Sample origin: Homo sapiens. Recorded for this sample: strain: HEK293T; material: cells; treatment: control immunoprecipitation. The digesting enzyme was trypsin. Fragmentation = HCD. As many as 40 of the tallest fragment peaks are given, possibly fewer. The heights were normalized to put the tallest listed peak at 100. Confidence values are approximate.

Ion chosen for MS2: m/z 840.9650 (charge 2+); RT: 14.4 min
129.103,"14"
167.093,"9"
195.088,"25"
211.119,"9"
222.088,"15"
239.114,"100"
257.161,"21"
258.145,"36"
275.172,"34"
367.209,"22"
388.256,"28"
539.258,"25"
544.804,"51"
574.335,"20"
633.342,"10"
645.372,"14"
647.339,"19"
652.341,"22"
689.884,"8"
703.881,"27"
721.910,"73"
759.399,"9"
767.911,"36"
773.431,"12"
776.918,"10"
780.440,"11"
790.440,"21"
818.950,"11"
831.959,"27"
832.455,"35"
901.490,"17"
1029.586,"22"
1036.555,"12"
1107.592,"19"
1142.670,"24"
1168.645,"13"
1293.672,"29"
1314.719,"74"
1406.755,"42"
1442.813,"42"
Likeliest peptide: THKGDIKQQAWIQK - 99%
Elemental formula: C75H121N23O21
Calculated monoisotopic mass: 1679.9107 Da
Precursor mass error: +2.8 ppm
Share of listed intensity explained: 85%
Bond coverage: 12 of 13
Protein match: Cell growth-regulating nucleolar protein (LYAR, Q9NX58)
Location: 67-80
Observed mass: 1679.915 Da
Residues whose order the peaks leave open: G4-D5
Peak assignments: y_1-H2O+ (129.103), a_2+ (211.119), b_2+ (239.114), y_2-H2O+ (257.161), y_2-NH3+ (258.145), y_2+ (275.172), b_3+ (367.209), y_3+ (388.256), b_5+ (539.258), y_4+ (574.335), y_5+ (645.372), b_11++ (647.339), b_6+ (652.341), b_12++ (703.881), y_12++ (721.910), b_13-NH3++ (759.399), b_13++ (767.911), y_6+ (773.431), b_7+ (780.440), y_13++ (790.440), parent-H2O++ (831.959), parent-NH3++ (832.455), y_7+ (901.490), y_8+ (1029.586), b_9+ (1036.555), b_10+ (1107.592), y_9+ (1142.670), b_11+ (1293.672), y_11+ (1314.719), b_12+ (1406.755), y_12+ (1442.813)